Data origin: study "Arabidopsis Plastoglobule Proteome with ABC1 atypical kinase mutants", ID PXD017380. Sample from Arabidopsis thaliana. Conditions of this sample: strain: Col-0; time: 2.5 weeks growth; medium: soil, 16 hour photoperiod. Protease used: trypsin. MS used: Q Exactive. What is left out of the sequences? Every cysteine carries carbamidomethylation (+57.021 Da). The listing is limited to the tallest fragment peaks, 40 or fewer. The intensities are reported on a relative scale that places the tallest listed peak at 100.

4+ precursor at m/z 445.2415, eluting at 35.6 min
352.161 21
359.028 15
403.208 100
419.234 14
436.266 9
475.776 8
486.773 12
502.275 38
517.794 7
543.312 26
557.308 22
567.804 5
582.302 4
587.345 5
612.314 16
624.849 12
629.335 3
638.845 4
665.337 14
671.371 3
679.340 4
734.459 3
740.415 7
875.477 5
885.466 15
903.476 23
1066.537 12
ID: DVHFLKYPIYVGGNR
Estimated probability: 99%
Modifications: none
Matched intensity: 65%
Bonds covered: 7 of 14
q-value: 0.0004
Order not fixed by the main ion series: D1-H3, F4-L5, P8-I9, G12-R15
Annotation:
352.161,b3+
403.208,y4+
502.275,y5+
557.308,b9++
612.314,b5+
638.845,b10++
665.337,y6+
740.415,b6+
875.477,y8+
885.466,b7-H2O+
903.476,b7+